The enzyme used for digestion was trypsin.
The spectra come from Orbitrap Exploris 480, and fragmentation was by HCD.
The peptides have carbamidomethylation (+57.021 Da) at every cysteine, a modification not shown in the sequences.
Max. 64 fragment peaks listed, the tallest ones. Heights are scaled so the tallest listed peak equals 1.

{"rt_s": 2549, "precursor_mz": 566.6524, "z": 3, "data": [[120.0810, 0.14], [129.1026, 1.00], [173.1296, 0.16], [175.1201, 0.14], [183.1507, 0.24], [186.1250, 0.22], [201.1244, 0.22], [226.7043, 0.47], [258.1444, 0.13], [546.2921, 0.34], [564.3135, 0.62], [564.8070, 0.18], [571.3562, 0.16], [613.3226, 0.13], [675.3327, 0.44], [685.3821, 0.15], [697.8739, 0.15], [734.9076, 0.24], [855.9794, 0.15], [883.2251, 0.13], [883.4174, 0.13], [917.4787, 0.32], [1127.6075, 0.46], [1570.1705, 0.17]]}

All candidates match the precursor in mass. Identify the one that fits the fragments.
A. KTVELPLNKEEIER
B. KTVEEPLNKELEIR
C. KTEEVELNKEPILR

Pick A, KTVELPLNKEEIER. b and y ions matched: 9 for A, 3 for B and 2 for C.

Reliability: very strong, 99%
Marked peaks: 173.1296 is int(TV-CO), 175.1201 is y1, 201.1244 is int(TV), 258.1444 is int(KE), 546.2921 is y4, 564.3135 is y9 2+, 571.3562 is b5, 675.3327 is y5, 685.3821 is y11 2+, 734.9076 is y12 2+, 917.4787 is y7, 1127.6075 is y9